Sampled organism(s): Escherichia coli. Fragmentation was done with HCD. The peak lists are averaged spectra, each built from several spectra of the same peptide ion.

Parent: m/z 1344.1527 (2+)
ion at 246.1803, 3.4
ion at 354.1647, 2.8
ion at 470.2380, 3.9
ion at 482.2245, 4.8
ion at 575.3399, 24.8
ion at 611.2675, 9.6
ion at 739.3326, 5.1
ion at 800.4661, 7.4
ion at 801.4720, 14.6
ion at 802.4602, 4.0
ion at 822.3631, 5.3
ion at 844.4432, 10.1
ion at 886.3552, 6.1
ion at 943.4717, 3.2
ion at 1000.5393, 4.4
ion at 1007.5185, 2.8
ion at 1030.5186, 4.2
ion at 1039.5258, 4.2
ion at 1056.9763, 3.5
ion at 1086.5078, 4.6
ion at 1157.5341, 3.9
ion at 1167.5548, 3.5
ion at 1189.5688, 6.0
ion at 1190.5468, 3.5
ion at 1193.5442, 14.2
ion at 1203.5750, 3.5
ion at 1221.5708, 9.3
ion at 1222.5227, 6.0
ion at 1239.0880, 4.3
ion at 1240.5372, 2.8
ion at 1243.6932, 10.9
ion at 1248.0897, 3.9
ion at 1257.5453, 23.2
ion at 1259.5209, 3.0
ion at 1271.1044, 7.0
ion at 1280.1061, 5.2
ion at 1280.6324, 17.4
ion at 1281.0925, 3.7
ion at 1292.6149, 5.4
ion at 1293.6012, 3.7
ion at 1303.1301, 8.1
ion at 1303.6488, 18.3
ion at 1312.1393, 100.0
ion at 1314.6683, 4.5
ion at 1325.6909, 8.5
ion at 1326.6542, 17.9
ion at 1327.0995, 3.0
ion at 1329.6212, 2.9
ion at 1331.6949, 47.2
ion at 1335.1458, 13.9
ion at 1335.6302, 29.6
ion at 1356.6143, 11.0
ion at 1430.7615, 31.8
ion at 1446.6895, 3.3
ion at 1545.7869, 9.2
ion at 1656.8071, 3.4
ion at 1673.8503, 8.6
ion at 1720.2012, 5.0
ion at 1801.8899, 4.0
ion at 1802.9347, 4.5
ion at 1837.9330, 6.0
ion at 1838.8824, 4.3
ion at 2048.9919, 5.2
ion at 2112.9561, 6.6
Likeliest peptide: Q[Gln->pyro-Glu]LEQEQM[Oxidation]KQDVPSFRPGDTVEVK (prob. 99%)
PTMs: cyclisation to pyroglutamate on Q1 and oxidation on M7
Share of listed intensity explained: 69%
From protein: Large ribosomal subunit protein bL19 (rplS, P0A7K6)
Protein positions: 7-29
Marked peaks: 246.1803 y2; 354.1647 b3; 482.2245 b4; 575.3399 y5; 611.2675 b5; 739.3326 b6; 822.3631 b7-CH4SO; 844.4432 y8; 886.3552 b7; 1000.5393 y9; 1030.5186 y18-NH3++; 1056.9763 b18++; 1167.5548 y20++; 1193.5442 b10-CH4SO; 1221.5708 b21++; 1240.5372 b10-NH3; 1257.5453 b10; 1271.1044 b22++; 1280.1061 y22-NH3++; 1292.6149 b11-CH4SO; 1293.6012 b11-CH4SO M+1; 1312.1393 precursor-CH4SO++; 1314.6683 y12-NH3; 1331.6949 y12; 1335.1458 precursor-H2O++; 1335.6302 precursor-NH3++; 1356.6143 b11; 1430.7615 y13; 1545.7869 y14; 1656.8071 y15-NH3; 1673.8503 y15; 2048.9919 b18-CH4SO; 2112.9561 b18